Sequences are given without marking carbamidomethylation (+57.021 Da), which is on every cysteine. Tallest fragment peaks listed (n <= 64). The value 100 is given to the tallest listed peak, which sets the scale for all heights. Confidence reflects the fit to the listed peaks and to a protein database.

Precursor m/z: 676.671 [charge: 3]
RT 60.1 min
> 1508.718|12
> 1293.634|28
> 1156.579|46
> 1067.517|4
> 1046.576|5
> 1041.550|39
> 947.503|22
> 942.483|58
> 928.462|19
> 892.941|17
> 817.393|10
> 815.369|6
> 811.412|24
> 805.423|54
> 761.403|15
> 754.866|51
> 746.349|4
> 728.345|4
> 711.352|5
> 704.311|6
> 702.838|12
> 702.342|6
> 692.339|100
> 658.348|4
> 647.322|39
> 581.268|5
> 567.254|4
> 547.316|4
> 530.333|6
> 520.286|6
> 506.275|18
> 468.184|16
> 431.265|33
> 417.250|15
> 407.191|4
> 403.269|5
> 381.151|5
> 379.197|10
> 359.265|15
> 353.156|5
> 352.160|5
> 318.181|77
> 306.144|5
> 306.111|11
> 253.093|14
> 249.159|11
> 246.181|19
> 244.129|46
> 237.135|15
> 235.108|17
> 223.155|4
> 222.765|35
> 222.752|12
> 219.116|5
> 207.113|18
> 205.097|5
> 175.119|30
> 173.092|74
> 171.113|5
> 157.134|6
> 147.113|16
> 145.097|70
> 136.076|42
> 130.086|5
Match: TAAYISQHDVHIGEMTVR [firm, 99%]
Modifications: none; Molecular formula: C87H138N26O28S; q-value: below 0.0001; Measured neutral mass: 2026.991 Da
Fragment ions: 136.076 -> immonium Y, 145.097 -> a2, 171.113 -> int IG, 173.092 -> b2, 175.119 -> y1, 207.113 -> int AY-CO, 235.108 -> int AY, 237.135 -> int VH, 244.129 -> b3, 253.093 -> int HD, 306.144 -> int AAY, 352.160 -> int HDV, 353.156 -> int SQH, 379.197 -> a4, 381.151 -> int QHD, 407.191 -> b4, 468.184 -> int SQHD, 506.275 -> y4, 647.322 -> y11++, 692.339 -> y6, 702.342 -> y12-H2O++, 702.838 -> y12-NH3++, 711.352 -> y12++, 746.349 -> y13-NH3++, 754.866 -> y13++, 805.423 -> y7, 811.412 -> y14++, 892.941 -> y15++, 928.462 -> y16++, 942.483 -> y8, 1041.550 -> y9, 1156.579 -> y10, 1293.634 -> y11, 1508.718 -> y13

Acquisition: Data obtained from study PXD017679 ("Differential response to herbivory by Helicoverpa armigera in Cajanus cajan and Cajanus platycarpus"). Source species: Cajanus cajan. Experimental condition: material: leaf. enzyme=trypsin. Mass spectrometer: Q Exactive HF.